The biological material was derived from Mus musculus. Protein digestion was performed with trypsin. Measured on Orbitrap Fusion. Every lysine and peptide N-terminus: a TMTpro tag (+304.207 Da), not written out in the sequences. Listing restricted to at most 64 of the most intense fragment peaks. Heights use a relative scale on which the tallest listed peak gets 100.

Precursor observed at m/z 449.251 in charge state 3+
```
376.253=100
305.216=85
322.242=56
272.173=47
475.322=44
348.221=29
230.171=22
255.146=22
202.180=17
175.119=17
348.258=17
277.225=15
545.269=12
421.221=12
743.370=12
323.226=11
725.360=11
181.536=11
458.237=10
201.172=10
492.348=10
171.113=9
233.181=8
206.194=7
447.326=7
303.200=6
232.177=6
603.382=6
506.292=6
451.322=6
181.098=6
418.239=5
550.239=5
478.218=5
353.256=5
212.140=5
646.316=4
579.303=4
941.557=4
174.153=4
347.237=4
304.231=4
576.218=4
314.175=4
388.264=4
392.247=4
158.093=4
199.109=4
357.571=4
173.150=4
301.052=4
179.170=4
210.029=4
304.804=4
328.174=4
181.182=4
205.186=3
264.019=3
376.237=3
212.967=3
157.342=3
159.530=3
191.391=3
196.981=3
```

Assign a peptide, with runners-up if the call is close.
AVQPTSGEPR
Probability correct: 0.99

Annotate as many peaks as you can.
m/z 158.09: y1-NH3
m/z 171.11: int PT-CO
m/z 175.12: y1
m/z 181.10: int PT-H2O
m/z 199.11: int PT
m/z 255.15: y2-NH3
m/z 272.17: y2
m/z 305.22: tag ion
m/z 348.26: a1
m/z 376.25: b1
m/z 447.33: a2
m/z 458.24: y4
m/z 475.32: b2
m/z 545.27: y5
m/z 603.38: b3
m/z 646.32: y6
m/z 725.36: y7-H2O
m/z 743.37: y7

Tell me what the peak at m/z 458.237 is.
The peak at m/z 458.237 is y4: the last 4 residues (GEPR), charge 1+.

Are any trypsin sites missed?
There are none.